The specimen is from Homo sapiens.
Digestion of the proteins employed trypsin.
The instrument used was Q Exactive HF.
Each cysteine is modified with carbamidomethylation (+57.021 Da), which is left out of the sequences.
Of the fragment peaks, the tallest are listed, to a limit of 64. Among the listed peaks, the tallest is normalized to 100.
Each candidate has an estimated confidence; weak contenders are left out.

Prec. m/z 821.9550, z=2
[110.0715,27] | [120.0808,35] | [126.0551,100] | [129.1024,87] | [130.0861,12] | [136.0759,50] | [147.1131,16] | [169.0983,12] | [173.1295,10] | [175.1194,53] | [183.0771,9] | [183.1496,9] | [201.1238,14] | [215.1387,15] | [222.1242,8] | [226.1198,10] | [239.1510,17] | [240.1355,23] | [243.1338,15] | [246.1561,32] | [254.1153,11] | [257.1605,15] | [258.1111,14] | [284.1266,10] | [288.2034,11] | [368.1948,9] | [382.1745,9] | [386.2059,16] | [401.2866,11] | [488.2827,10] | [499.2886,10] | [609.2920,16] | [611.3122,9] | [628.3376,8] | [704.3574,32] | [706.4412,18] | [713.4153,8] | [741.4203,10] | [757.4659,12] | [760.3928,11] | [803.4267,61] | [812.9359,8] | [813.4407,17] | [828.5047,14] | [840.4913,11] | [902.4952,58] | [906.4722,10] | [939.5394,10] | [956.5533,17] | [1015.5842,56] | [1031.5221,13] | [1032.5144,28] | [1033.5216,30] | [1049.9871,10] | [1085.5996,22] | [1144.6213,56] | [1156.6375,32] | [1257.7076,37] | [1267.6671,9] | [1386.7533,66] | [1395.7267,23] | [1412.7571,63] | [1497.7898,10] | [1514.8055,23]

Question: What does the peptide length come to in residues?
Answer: 14 amino acid residues.

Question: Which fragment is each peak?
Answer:
y(1) +R 175.1194
y(2) +A 246.1561
y(4) +LE 488.2827
y(6) +SE 704.3574
y(7) +V 803.4267
y(8) +V 902.4952
y(9) +L 1015.5842
y(10) +E 1144.6213
y(11) +L 1257.7076
y(12) +E 1386.7533
y(13) +Q 1514.8055
b(2) +KQ 257.1605
b(3) +E 386.2059
b(4) +L 499.2886
b(5) +E 628.3376
b(6) +L 741.4203
b(7) +V 840.4913
y(13)-NH3 1497.7898
b(2)-H2O 239.1510
b(2)-NH3 240.1355
b(3)-H2O 368.1948
b(5)-NH3 611.3122
a(6) 713.4153
p-NH3(2+) 813.4407
int EL-CO 215.1387
int EL 243.1338
int QE 258.1111

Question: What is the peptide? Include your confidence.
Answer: KQELELVVSELEAR (99%)

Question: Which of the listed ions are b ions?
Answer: b2, b3, b4, b5, b6 and b7.

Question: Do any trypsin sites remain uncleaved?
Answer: Missed cleavages: 1; C-terminal to K1.

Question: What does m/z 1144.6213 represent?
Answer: m/z 1144.6213 = y(10); the last 10 residues (ELVVSELEAR), charge 1+.